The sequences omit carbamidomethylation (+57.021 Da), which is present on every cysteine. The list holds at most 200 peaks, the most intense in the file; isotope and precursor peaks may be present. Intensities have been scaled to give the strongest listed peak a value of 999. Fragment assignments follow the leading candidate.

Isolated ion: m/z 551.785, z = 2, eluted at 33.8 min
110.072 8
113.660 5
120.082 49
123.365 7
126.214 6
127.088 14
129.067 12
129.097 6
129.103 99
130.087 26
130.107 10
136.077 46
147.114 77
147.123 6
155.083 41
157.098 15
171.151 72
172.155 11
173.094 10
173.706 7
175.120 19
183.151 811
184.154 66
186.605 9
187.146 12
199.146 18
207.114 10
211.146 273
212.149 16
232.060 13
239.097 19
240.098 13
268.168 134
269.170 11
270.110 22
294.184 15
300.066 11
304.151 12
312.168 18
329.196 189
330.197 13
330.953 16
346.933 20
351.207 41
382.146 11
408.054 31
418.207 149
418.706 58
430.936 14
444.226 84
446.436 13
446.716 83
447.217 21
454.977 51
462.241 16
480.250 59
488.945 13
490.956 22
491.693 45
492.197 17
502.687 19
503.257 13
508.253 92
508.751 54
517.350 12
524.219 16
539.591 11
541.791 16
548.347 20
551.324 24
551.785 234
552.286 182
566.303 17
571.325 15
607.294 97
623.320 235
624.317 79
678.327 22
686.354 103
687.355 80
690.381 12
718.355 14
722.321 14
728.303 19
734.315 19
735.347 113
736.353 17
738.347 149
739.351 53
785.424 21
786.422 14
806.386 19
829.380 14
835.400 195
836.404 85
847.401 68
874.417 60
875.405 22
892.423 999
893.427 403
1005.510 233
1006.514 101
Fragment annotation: 147.114 -> y1 +K, 294.184 -> y2 +F, 351.207 -> y3 +G, 566.303 -> y5 +SQ, 623.320 -> y6 +G, 738.347 -> y7 +D, 835.400 -> y8 +P, 418.207 -> y8++, 892.423 -> y9 +G, 446.716 -> y9++, 1005.510 -> y10 +L, 503.257 -> y10++, 211.146 -> b2 +PL, 268.168 -> b3 +G, 480.250 -> b5 +PD, 129.103 -> y1-H2O, 130.087 -> y1-NH3, 874.417 -> y9-H2O, 875.405 -> y9-NH3, 462.241 -> b5-H2O, 183.151 -> a2, 551.785 -> parent++, 127.088 -> GP-CO internal, 155.083 -> GP internal, 270.110 -> GPD internal, 120.082 -> imm. F, 130.107 -> y1-H2O isotope, 184.154 -> a2 isotope, 212.149 -> b2 isotope, 269.170 -> b3 isotope, 418.706 -> y8++ isotope, 447.217 -> y9++ isotope, 552.286 -> parent++ isotope, 739.351 -> y7 isotope, 836.404 -> y8 isotope, 893.427 -> y9 isotope, 1006.514 -> y10 isotope
First choice: PLGPDGSQGFK
Confidence: 0.99
Formula: C49H75N13O16; Calculated monoisotopic mass: 1101.5455 Da; Matched intensity: 73%; Cleavages seen: 9 of 10; Protein: SUZ RNA-binding domain-containing (SZRD1, Q7Z422); Residues the ladder does not order: S7-Q8

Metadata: Sample origin: Homo sapiens. Tandem mass spectra were obtained by HCD.